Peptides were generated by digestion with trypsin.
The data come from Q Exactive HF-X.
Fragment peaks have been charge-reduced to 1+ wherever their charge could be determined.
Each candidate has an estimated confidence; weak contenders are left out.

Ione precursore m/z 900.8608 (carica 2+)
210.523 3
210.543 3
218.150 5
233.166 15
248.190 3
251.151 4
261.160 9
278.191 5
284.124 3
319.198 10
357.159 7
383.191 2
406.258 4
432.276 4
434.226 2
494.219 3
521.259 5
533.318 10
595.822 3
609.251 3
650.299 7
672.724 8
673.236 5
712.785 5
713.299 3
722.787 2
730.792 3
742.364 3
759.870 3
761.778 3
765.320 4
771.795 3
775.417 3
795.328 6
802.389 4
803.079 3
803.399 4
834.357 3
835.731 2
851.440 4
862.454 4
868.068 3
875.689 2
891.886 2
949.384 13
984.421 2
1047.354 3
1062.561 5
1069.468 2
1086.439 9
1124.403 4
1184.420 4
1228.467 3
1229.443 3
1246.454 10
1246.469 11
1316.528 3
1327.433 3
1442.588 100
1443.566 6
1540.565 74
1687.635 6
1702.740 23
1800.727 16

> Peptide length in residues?
Its length is 15 residues.

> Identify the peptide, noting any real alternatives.
LFPVC[Carbamidomethyl]HDS[Phospho]DESDTAK, 99%

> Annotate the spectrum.
- 218.150: y2
- 319.198: y3
- 434.226: y4
- 521.259: y5
- 650.299: y6
- 765.320: y7
- 1047.354: y9
- 1184.420: y10
- 672.724: y11^2
- 1540.565: y13
- 1687.635: y14
- 261.160: b2
- 834.357: y8-98
- 949.384: y9-98
- 1086.439: y10-98
- 1246.469: y11-98
- 1442.588: y13-98
- 761.778: y13-18^2
- 795.328: y14-98^2
- 233.166: a2
- 1800.727: prec
- 357.159: int(PVC[Carbamidomethyl])
- 494.219: int(PVC[Carbamidomethyl]H)

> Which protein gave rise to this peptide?
DNA (cytosine-5)-methyltransferase 3A (DNMT3A, Q9Y6K1), residues 383 to 397.

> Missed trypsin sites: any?
No, none.